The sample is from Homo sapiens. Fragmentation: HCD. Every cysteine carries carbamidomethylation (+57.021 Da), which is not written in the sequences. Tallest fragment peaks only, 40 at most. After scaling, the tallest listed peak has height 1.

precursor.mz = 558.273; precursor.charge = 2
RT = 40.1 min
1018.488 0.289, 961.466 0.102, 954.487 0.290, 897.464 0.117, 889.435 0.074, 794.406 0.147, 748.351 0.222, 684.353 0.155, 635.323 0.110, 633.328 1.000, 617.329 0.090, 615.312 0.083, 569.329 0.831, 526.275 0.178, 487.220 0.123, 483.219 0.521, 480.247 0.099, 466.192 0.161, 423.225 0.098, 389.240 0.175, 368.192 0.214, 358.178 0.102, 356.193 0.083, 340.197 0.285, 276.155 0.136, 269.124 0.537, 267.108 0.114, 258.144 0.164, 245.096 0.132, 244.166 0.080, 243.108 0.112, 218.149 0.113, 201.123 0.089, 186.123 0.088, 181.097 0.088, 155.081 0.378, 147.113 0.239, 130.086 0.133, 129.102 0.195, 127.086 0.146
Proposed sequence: PGNVDPM(+15.99)LEK
Confidence: very high
Calculated mass: 1114.5329 Da; Bonds covered: 8 of 9; Protein: CMP-N-acetylneuraminate-beta-galactosamide-alpha-2,3-sialyltransferase 1 (ST3GAL1, Q11201); Position in protein: 125-134; Precursor neutral mass: 1114.531 Da
Identified fragments: a_2 = 127.086, y_1-H2O = 129.102, y_1-NH3 = 130.086, y_1 = 147.113, b_2 = 155.081, int PM(+15.99) = 245.096, y_2-H2O = 258.144, b_3 = 269.124, y_2 = 276.155, a_4 = 340.197, int PM(+15.99)L = 358.178, b_4 = 368.192, y_3 = 389.240, b_5-NH3 = 466.192, b_5 = 483.219, int PM(+15.99)LE = 487.220, parent-CH4SO^2 = 526.275, y_5-CH4SO = 569.329, y_5-H2O = 615.312, y_5 = 633.328, y_6-CH4SO = 684.353, y_6 = 748.351, y_8-CH4SO = 897.464, y_9-CH4SO = 954.487, y_8 = 961.466, y_9 = 1018.488